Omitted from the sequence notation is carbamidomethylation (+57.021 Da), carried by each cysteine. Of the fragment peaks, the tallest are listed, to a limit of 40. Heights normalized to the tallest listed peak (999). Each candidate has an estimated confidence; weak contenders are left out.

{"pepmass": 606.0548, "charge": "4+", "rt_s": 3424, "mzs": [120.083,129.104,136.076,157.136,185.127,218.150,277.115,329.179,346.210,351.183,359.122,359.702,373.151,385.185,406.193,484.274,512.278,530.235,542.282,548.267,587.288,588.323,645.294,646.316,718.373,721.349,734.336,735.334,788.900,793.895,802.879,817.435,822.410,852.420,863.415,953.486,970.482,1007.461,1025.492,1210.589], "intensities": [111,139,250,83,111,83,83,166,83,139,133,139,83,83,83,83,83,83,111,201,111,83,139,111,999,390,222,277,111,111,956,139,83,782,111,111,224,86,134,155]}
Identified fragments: y2+ (218.150); y3+ (346.210); y5+ (548.267); y7+ (718.373); y8+ (817.435); b13++ (721.349); b14++ (802.879); b15++ (852.420); y3-NH3+ (329.179); int(AL) (185.127); int(GADD) (359.122); immonium Y (136.076)
Assignment: KREEALQDLGADDYVIGSDQAK
Est. probability: 0.90
Not ruled out: nothing close
Chemical formula: C102H165N29O39 | Precursor mass error: +3.4 ppm | Cleavages seen: 6 of 21 | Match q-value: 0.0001 | Organism: Arabidopsis thaliana | Stretches of unproven order: K1-D13, I16-G17, S18-D19, A21-K22

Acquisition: The origin of the sample is Arabidopsis thaliana. Proteins were proteolysed with trypsin. Data acquired on TripleTOF 5600.